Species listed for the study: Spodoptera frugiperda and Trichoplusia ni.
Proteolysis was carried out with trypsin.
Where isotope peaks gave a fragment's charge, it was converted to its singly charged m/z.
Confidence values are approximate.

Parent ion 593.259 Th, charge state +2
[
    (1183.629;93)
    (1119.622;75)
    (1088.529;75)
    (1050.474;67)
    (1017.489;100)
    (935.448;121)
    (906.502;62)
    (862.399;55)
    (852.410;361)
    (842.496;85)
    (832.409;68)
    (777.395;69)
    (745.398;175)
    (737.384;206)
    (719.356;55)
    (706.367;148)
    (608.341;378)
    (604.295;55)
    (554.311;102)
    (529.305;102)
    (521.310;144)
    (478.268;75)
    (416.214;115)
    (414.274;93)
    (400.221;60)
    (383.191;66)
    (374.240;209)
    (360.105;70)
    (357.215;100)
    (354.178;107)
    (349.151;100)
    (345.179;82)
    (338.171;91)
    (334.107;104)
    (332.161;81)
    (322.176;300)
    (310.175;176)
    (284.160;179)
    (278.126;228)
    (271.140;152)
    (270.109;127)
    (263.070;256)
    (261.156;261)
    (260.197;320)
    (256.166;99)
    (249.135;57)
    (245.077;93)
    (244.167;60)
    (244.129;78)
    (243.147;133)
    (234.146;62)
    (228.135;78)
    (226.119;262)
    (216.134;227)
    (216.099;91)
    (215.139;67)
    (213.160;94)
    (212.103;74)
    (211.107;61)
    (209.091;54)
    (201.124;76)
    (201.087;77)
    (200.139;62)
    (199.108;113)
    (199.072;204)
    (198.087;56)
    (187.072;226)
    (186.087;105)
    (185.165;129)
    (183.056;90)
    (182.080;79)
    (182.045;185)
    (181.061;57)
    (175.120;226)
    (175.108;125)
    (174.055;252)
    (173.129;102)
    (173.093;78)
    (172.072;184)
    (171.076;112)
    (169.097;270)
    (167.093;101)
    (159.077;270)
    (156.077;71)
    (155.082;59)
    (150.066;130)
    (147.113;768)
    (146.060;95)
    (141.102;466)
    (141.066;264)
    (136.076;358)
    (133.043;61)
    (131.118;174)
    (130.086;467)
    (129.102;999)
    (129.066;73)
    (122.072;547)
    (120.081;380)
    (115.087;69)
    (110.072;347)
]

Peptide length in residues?
Residue count: 10.

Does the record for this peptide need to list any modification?
Yes (oxidation on M3).

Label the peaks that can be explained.
y1 +K: 147.113
y2 +L: 260.197
y3 +N: 374.240
y4 +F: 521.310
y5 +S: 608.341
y6 +E: 737.384
y7 +D: 852.410
b2 +AD: 187.072
b3 +M(+15.99): 334.107
y1-H2O: 129.102
y1-NH3: 130.086
y3-NH3: 357.215
y8-CH4SO: 935.448
y9-CH4SO: 1050.474
b3-CH4SO: 270.109
a2: 159.077
int(SFN): 349.151
imm(F): 120.081

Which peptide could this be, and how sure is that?
ADM(+15.99)DESFNLK - 99%

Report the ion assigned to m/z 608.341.
m/z 608.341 = y5; the last 5 residues (SFNLK), charge 1+.

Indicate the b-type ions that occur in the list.
b2 and b3.

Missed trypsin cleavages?
No.

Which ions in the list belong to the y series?
y1, y2, y3, y4, y5, y6 and y7.